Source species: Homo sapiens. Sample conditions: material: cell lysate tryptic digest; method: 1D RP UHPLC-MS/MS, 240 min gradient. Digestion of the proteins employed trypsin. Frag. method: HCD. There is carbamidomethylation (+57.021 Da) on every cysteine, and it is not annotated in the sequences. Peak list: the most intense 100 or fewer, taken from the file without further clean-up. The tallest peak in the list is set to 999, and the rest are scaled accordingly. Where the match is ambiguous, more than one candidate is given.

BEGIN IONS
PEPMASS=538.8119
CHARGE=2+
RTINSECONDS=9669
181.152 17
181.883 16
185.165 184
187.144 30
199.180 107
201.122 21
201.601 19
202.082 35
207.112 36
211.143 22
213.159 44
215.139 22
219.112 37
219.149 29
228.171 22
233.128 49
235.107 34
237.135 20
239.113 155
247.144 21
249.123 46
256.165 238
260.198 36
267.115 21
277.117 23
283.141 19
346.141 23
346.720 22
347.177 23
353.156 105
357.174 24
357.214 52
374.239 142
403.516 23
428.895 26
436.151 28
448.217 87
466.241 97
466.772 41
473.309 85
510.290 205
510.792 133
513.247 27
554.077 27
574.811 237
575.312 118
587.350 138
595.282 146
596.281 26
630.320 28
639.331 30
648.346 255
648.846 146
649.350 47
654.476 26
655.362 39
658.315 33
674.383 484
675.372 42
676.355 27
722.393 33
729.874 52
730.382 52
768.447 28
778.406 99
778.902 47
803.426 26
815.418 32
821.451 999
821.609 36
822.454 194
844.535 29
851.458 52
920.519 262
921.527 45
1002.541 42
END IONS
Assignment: [Carbamyl]-LVFSNVNLK
Conf.: firm
Mods: carbamylation on the N-terminus | Monoisotopic mass: 1075.6026 Da | Precursor error: +6.2 ppm | Bonds covered: 7 of 8 | From protein: DNA damage-binding protein 1 (DDB1, Q16531) | Residues: 666-674 | Species: Homo sapiens | Neutral mass: 1075.609 Da
Peak assignments:
260.198 y(2)
374.239 y(3)
473.309 y(4)
587.350 y(5)
674.383 y(6)
821.451 y(7)
920.519 y(8)
256.165 b(2)
357.214 y(3)-NH3
228.171 a(2)
202.082 internal SN
207.112 internal FS-CO
219.149 internal VF-CO
235.107 internal FS
247.144 internal VF
448.217 internal VFSN
822.454 y(7) isotope
921.527 y(8) isotope